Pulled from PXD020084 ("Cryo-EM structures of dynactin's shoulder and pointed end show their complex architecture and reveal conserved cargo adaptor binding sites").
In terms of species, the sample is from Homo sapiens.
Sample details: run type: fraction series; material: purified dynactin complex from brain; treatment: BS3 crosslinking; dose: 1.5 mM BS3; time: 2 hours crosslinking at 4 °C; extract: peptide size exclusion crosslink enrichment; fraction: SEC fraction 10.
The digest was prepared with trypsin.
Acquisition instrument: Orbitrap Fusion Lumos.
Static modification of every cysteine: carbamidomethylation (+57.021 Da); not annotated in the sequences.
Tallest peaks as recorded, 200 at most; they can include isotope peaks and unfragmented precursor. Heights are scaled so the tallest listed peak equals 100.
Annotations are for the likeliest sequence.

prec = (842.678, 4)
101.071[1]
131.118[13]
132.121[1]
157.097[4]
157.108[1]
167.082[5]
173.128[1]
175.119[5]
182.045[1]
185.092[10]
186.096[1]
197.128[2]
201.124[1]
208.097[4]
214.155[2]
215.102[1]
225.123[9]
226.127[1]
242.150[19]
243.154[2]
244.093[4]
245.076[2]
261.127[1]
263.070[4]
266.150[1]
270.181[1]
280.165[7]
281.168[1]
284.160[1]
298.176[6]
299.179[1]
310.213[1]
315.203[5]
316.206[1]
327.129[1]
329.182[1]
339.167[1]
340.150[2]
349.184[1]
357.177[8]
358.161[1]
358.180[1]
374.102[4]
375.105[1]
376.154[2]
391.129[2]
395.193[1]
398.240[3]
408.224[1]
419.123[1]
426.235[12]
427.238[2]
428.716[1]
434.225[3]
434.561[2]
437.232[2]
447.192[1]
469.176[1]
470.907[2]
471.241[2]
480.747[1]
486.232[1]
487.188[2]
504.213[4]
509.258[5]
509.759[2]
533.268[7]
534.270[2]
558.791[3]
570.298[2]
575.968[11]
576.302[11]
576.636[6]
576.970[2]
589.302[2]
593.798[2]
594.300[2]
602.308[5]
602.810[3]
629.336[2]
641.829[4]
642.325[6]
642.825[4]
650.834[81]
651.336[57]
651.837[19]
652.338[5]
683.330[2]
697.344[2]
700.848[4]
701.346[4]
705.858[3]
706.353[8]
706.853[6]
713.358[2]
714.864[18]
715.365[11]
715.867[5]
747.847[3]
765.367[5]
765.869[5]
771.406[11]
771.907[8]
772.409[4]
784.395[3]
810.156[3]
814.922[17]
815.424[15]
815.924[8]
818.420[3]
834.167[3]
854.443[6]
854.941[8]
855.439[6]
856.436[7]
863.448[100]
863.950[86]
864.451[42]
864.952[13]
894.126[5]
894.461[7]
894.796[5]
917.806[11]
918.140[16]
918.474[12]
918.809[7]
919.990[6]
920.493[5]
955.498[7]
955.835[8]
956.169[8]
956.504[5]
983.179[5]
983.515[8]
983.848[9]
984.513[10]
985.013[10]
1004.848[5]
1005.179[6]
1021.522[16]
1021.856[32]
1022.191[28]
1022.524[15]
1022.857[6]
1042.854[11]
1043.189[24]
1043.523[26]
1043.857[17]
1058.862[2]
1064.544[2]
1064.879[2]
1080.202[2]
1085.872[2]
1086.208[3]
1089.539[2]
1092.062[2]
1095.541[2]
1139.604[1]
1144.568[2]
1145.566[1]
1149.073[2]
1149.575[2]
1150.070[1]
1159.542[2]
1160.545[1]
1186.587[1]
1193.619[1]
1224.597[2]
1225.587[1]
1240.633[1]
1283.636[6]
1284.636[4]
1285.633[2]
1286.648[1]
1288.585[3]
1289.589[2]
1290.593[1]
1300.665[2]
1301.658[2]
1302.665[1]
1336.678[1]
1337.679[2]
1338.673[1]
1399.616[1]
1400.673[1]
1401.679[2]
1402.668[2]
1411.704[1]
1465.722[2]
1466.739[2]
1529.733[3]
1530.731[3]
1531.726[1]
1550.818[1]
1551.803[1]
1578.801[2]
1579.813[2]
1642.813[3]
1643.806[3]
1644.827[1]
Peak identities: 175.119 = y1, 349.184 = y3, 533.268 = y5, 437.232 = y8++, 480.747 = y9++, 509.258 = y10++, 558.791 = y11++, 602.308 = y12++, 1300.665 = y13, 650.834 = y13++, 434.225 = y13+++, 714.864 = y14++, 771.406 = y15++, 814.922 = y16++, 863.448 = y17++, 575.968 = y17+++, 919.990 = y18++, 984.513 = y19++, 1149.073 = y22++, 818.420 = y23+++, 894.126 = y25+++, 917.806 = y26+++, 955.498 = y27+++, 1042.854 = y29+++, 242.150 = b2, 357.177 = b3, 504.213 = b4, 1186.587 = b10, 593.798 = b10++, 1400.673 = b12, 700.848 = b12++, 1529.733 = b13, 765.367 = b13++, 1642.813 = b14, 157.108 = y1-H2O, 428.716 = y8-NH3++, 1283.636 = y13-NH3, 641.829 = y13-H2O++, 642.325 = y13-NH3++, 1411.704 = y14-NH3, 705.858 = y14-H2O++, 706.353 = y14-NH3++, 854.443 = y17-H2O++, 854.941 = y17-NH3++, 225.123 = b2-NH3, 339.167 = b3-H2O, 340.150 = b3-NH3, 487.188 = b4-NH3, 1336.678 = b12-CH4SO, 1465.722 = b13-CH4SO, 214.155 = a2, 329.182 = a3, 157.097 = internal VG, 167.082 = internal PS-H2O, 173.128 = internal SL-CO, 185.092 = internal PS, 201.124 = internal SL, 215.102 = internal DV, 244.093 = internal QD, 245.076 = internal DE, 261.127 = internal M(ox)L, 263.070 = internal DM(ox), 266.150 = internal PSV-H2O, 280.165 = internal LPS-H2O, 284.160 = internal PSV, 298.176 = internal LPS, 358.161 = internal DEL, 376.154 = internal DM(ox)L, 391.129 = internal QDM(ox), 426.235 = internal PSLQ, 447.192 = internal DM(ox)LA, 486.232 = internal RDVD, 101.071 = immonium Q, 186.096 = internal PS isotope, 226.127 = b2-NH3 isotope, 243.154 = b2 isotope, 281.168 = internal LPS-H2O isotope, 299.179 = internal LPS isotope, 358.180 = b3 isotope, 427.238 = internal PSLQ isotope, 434.561 = y13+++ isotope, 509.759 = y10++ isotope, 534.270 = y5 isotope, 576.302 = y17+++ isotope, 576.636 = y17+++ 2nd isotope, 576.970 = y17+++ 3rd isotope, 594.300 = b10++ isotope, 602.810 = y12++ isotope, 642.825 = y13-NH3++ isotope, 651.336 = y13++ isotope, 651.837 = y13++ 2nd isotope, 652.338 = y13++ 3rd isotope, 701.346 = b12++ isotope, 706.853 = y14-NH3++ isotope, 715.365 = y14++ isotope, 715.867 = y14++ 2nd isotope, 765.869 = b13++ isotope, 771.907 = y15++ isotope, 772.409 = y15++ 2nd isotope, 815.424 = y16++ isotope, 815.924 = y16++ 2nd isotope, 855.439 = y17-NH3++ isotope, 863.950 = y17++ isotope, 864.451 = y17++ 2nd isotope, 864.952 = y17++ 3rd isotope, 894.461 = y25+++ isotope, 894.796 = y25+++ 2nd isotope, 918.140 = y26+++ isotope, 918.474 = y26+++ 2nd isotope, 918.809 = y26+++ 3rd isotope, 920.493 = y18++ isotope, 955.835 = y27+++ isotope, 956.169 = y27+++ 2nd isotope, 956.504 = y27+++ 3rd isotope, 985.013 = y19++ isotope, 1043.189 = y29+++ isotope, 1043.523 = y29+++ 2nd isotope, 1043.857 = y29+++ 3rd isotope, 1149.575 = y22++ isotope, 1150.070 = y22++ 2nd isotope, 1284.636 = y13-NH3 isotope, 1285.633 = y13-NH3 2nd isotope, 1301.658 = y13 isotope, 1302.665 = y13 2nd isotope, 1337.679 = b12-CH4SO isotope, 1338.673 = b12-CH4SO 2nd isotope, 1401.679 = b12 isotope, 1530.731 = b13 isotope, 1531.726 = b13 2nd isotope, 1643.806 = b14 isotope
Proposed sequence: LQDM(ox)LANLRDVDELPSLQPSVGSPSRPSSSR
Certainty: 99%
Calculated monoisotopic mass: 3366.6838 Da
Matched intensity: 80%
Bond coverage: 23 of 30
From protein: Striatin (STRN, O43815)
Protein positions: 354-384
Organism: Homo sapiens
Measured neutral mass: 3366.683 Da